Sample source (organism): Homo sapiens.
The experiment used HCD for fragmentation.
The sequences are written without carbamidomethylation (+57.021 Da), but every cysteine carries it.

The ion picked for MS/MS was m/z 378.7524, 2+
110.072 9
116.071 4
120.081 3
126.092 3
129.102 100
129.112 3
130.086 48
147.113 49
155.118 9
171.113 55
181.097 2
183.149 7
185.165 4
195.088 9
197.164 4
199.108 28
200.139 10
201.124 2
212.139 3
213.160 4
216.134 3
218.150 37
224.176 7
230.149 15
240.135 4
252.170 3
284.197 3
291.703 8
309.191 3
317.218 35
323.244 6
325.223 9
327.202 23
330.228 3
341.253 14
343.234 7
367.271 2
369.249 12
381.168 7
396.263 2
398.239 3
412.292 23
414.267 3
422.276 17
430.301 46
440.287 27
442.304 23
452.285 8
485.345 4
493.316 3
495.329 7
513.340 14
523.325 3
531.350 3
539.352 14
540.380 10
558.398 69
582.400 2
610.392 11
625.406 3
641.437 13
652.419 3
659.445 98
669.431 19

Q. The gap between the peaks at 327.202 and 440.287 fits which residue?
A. The separation is 113.085, consistent with leucine or isoleucine (L/I) at residue mass 113.084.

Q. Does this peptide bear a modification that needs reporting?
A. None to report.

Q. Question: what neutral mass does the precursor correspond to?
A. 755.490 Da [(m/z − 1.00728) × 2].

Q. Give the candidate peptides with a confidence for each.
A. PTKLVAK - 99%

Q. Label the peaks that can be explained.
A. 129.102 [y1-H2O] | 130.086 [y1-NH3] | 147.113 [y1] | 171.113 [a2] | 181.097 [b2-H2O] | 185.165 [int LV-CO] | 199.108 [b2] | 200.139 [y2-H2O] | 201.124 [y2-NH3] | 212.139 [int TK-H2O] | 213.160 [int LV] | 218.150 [y2] | 230.149 [int TK] | 284.197 [int LVA] | 309.191 [b3-H2O] | 317.218 [y3] | 325.223 [int TKL-H2O] | 327.202 [b3] | 330.228 [y6++] | 341.253 [int KLV] | 343.234 [int TKL] | 412.292 [y4-H2O] | 422.276 [b4-H2O] | 430.301 [y4] | 440.287 [b4] | 442.304 [int TKLV] | 539.352 [b5] | 558.398 [y5] | 582.400 [a6] | 610.392 [b6] | 641.437 [y6-H2O] | 659.445 [y6]

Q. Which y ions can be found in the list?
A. y1, y2, y3, y4, y5 and y6.